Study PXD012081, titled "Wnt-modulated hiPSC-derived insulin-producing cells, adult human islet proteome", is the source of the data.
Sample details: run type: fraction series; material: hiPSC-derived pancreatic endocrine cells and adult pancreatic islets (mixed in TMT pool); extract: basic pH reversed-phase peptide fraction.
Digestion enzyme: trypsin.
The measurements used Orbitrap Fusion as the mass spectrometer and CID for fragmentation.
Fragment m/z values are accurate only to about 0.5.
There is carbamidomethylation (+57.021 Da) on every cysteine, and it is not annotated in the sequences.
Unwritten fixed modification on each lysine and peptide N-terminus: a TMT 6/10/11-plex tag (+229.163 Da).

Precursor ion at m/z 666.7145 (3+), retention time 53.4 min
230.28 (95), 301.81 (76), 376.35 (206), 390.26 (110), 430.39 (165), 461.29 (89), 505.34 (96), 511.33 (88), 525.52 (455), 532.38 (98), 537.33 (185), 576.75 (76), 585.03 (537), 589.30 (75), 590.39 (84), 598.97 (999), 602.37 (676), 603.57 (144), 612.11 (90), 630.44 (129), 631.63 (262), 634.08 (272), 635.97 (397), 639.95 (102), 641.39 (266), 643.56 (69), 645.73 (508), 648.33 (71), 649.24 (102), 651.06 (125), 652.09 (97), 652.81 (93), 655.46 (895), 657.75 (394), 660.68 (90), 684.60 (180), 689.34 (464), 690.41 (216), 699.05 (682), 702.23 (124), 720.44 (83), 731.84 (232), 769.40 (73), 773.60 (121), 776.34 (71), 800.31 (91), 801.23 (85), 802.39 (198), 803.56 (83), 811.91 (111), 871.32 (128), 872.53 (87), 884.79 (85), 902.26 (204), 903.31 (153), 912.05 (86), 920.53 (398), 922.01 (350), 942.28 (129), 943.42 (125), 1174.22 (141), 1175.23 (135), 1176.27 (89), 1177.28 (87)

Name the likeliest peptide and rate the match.
1) KCTSNFLSPEK, probability 0.99

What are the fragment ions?
m/z 301.81: y3(2+)
m/z 376.35: y1
m/z 505.34: y2
m/z 525.52: b5(2+)
m/z 532.38: y7(2+)
m/z 598.97: b6(2+)
m/z 602.37: y3
m/z 603.57: y3 M+1
m/z 655.46: b7(2+)
m/z 689.34: y4
m/z 690.41: y4 M+1
m/z 699.05: b8(2+)
m/z 802.39: y5
m/z 803.56: y5 M+1
m/z 811.91: b10(2+)

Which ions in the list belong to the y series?
y1, y2, y3, y4, y5 and y7.